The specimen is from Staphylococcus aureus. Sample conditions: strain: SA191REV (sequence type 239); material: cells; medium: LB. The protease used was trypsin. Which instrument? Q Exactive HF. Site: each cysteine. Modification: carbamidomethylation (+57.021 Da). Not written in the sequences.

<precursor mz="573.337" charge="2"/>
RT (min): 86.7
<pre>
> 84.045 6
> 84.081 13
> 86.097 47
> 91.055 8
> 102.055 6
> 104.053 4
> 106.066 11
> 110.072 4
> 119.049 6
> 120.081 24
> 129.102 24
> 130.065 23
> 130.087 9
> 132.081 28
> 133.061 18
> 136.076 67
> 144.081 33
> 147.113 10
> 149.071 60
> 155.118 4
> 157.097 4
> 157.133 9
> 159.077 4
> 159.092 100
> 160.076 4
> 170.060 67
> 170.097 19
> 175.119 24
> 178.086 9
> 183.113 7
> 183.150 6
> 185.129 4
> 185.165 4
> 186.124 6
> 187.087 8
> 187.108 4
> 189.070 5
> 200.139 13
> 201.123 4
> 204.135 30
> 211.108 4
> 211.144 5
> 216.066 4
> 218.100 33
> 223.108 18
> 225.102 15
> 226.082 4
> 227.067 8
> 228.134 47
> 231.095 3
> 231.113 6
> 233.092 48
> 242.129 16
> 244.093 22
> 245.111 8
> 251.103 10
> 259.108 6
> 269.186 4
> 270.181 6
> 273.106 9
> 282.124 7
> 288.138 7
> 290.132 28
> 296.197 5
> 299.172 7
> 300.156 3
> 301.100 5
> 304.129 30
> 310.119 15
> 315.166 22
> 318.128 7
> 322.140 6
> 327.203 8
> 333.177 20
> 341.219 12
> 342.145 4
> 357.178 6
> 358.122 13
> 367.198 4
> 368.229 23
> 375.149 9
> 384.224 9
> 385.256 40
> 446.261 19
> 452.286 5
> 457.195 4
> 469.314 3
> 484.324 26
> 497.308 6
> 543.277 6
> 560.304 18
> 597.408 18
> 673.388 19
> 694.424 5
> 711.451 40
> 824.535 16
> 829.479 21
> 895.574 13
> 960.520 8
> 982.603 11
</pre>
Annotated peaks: y1 at 175.119; y3 at 385.256; y4 at 484.324; y5 at 597.408; y6 at 711.451; y7 at 824.535; y8 at 895.574; y9 at 982.603; b2 at 251.103; b3 at 322.140; y3-NH3 at 368.229; y6-NH3 at 694.424; b2-H2O at 233.092; b3-H2O at 304.129; a2 at 223.108; ALN internal at 299.172; NLV internal at 327.203; LNL internal at 341.219; Imm-L/I at 86.097; Imm-Y at 136.076
Likeliest peptide: YSALNLVPIR
Match probability: 99%
Modifications: none
Elemental formula: C53H88N14O14
Theoretical neutral mass: 1144.6604 Da
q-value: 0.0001
Probably co-isolated: WMGVLNLEGK, 2+, precursor 573.80. Ions: y1 at 147.113; y2 at 204.135; b2 at 318.128; y3 at 333.177; b3 at 375.149; y4 at 446.261; y5 at 560.304; y6 at 673.388; y8 at 829.479; y9 at 960.520